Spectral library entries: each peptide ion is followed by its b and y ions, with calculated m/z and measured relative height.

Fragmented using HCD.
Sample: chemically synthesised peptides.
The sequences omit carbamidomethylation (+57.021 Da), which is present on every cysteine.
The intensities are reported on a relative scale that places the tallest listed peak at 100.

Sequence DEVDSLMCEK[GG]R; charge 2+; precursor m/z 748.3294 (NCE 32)
• (837.371, 100) "y5"
• (245.077, 95) "b2"
• (1152.514, 87) "y8"
• (706.330, 55) "y4"
• (1037.487, 55) "y7"
• (950.455, 37) "y6"
• (417.257, 18) "y2"
• (1251.582, 15) "y9"
• (344.145, 13) "b3"
• (175.119, 12) "y1"
• (546.299, 12) "y3"
• (459.172, 8) "b4"
• (546.204, 7) "b5"
• (626.295, 4) "y9^2"
• (419.189, 3) "y5^2"
• (519.247, 3) "y7^2"
• (576.760, 3) "y8^2"
• (659.288, 3) "b6"
• (475.731, 2) "y6^2"

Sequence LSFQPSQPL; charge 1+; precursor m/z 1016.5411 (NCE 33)
• (541.298, 100) "y5"
• (229.155, 61) "y2"
• (476.250, 45) "b4"
• (788.394, 23) "b7"
• (660.335, 17) "b6"
• (132.102, 16) "y1"
• (573.303, 16) "b5"
• (201.123, 14) "b2"
• (357.213, 11) "y3"
• (348.192, 10) "b3"
• (669.357, 6) "y6"

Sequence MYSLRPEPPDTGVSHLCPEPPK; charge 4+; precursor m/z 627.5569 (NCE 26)
• (738.372, 100) "y20^3"
• (792.727, 54) "y21^3"
• (341.218, 28) "y3"
• (295.111, 14) "b2"
• (661.332, 13) "y12^2"
• (767.372, 13) "y14^2"
• (877.424, 10) "b7"
• (544.268, 9) "y15^3"
• (815.898, 8) "y15^2"
• (709.362, 6) "y19^3"
• (727.344, 6) "y6"
• (147.113, 4) "y1"
• (244.166, 4) "y2"
• (489.247, 4) "y8^2"
• (171.113, 3) "y3^2"
• (439.215, 3) "b7^2"
• (532.763, 3) "y9^2"
• (610.808, 3) "y11^2"
• (840.428, 3) "y7"
• (1064.519, 3) "y9"
• (487.742, 2) "b8^2"
• (567.314, 2) "y5"
• (651.328, 2) "b5"
• (671.667, 2) "y18^3"
• (718.846, 2) "y13^2"
• (834.396, 2) "b15^2"
• (928.946, 2) "y17^2"
• (977.487, 2) "y8"
• (1019.480, 2) "b18^2"
• (382.143, 1) "b3"
• (536.268, 1) "b9^2"
• (582.298, 1) "y10^2"
• (748.381, 1) "b6"

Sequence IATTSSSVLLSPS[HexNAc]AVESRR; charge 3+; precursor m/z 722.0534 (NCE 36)
• (889.468, 100) "y15^2"
• (990.516, 87) "y17^2"
• (185.128, 69) "b2"
• (939.992, 57) "y16^2"
• (845.952, 46) "y14^2"
• (1026.034, 40) "y18^2"
• (709.386, 35) "y11^2"
• (802.436, 28) "y13^2"
• (758.920, 24) "y12^2"
• (418.252, 20) "y3"
• (596.302, 19) "y9^2"
• (652.844, 19) "y10^2"
• (175.119, 14) "y1"
• (286.176, 14) "b3"
• (1104.564, 8) "y8"
• (1191.596, 8) "y9"
• (552.786, 5) "y8^2"

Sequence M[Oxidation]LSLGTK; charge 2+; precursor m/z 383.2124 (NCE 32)
• (505.298, 100) "y5"
• (305.182, 93) "y3"
• (147.113, 54) "y1"
• (248.160, 30) "y2"
• (418.266, 27) "y4"
• (261.127, 21) "b2"
• (618.382, 19) "y6"
• (348.159, 4) "b3"

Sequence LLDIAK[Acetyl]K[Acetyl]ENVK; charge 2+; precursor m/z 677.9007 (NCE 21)
• (900.515, 100) "y7"
• (1128.626, 80) "y9"
• (829.478, 60) "y6"
• (342.202, 56) "b3"
• (659.372, 50) "y5"
• (564.817, 45) "y9^2"
• (227.175, 34) "b2"
• (1208.688, 33) "b10"
• (1013.599, 28) "y8"
• (147.113, 26) "y1"
• (489.267, 24) "y4"
• (696.429, 24) "b6"
• (455.286, 23) "b4"
• (526.324, 22) "b5"
• (360.224, 20) "y3"
• (621.359, 15) "y10^2"
• (866.535, 14) "b7"
• (246.181, 13) "y2"
• (507.303, 12) "y8^2"
• (995.577, 12) "b8"
• (450.761, 11) "y7^2"
• (1109.620, 10) "b9"
• (1241.710, 3) "y10"
• (604.848, 2) "b10^2"

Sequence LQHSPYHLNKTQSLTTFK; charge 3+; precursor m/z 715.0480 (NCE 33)
• (839.452, 100) "y14^2"
• (925.499, 95) "y8"
• (882.968, 80) "y15^2"
• (147.113, 70) "y1"
• (242.150, 70) "b2"
• (294.181, 70) "y2"
• (379.209, 70) "b3"
• (709.394, 70) "y12^2"
• (951.497, 65) "y16^2"
• (1167.637, 60) "y10"
• (466.241, 45) "b4"
• (496.277, 45) "y4"
• (395.229, 40) "y3"
• (824.451, 40) "y7"
• (1053.594, 40) "y9"
• (1280.721, 40) "y11"
• (696.393, 35) "y6"
• (726.357, 30) "b6"
• (863.416, 25) "b7"
• (432.212, 20) "b7^2"
• (488.754, 15) "b8^2"
• (1677.896, 15) "y14"
• (609.361, 10) "y5"

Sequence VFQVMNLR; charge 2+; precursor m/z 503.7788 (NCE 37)
• (632.355, 100) "y5"
• (760.413, 100) "y6"
• (533.286, 64) "y4"
• (175.119, 45) "y1"
• (907.482, 22) "y7"
• (402.246, 20) "y3"
• (247.144, 14) "b2"
• (288.203, 11) "y2"
• (375.203, 11) "b3"
• (267.147, 3) "y4^2"

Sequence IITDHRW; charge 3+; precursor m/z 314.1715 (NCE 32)
• (498.257, 100) "y3"
• (714.332, 26) "y5"
• (249.632, 24) "y3^2"
• (613.284, 16) "y4"
• (361.198, 15) "y2"
• (307.146, 10) "y4^2"
• (357.670, 10) "y5^2"
• (205.097, 2) "y1"

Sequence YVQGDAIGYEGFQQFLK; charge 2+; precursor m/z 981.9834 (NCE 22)
• (1216.600, 100) "y10"
• (850.918, 64) "y15^2"
• (747.367, 48) "b7"
• (634.283, 26) "b6"
• (867.472, 25) "y7"
• (1329.684, 25) "y11"
• (996.515, 24) "y8"
• (391.198, 20) "b3"
• (1572.769, 19) "y14"
• (1159.578, 16) "y9"
• (563.246, 13) "b5"
• (1400.721, 12) "y12"
• (967.452, 11) "b9"
• (804.389, 10) "b8"
• (263.139, 9) "b2"
• (407.265, 9) "y3"
• (1096.495, 9) "b10"
• (535.324, 8) "y4"
• (147.113, 7) "y1"
• (260.197, 7) "y2"
• (663.382, 7) "y5"
• (1515.748, 5) "y13"
• (448.219, 4) "b4"
• (900.452, 4) "y16^2"
• (810.451, 3) "y6"
• (1300.584, 3) "b12"
• (1428.643, 3) "b13"
• (1556.702, 3) "b14"
• (1700.828, 3) "y15"
• (1153.516, 2) "b11"
• (1703.770, 2) "b15"
• (1816.854, 2) "b16"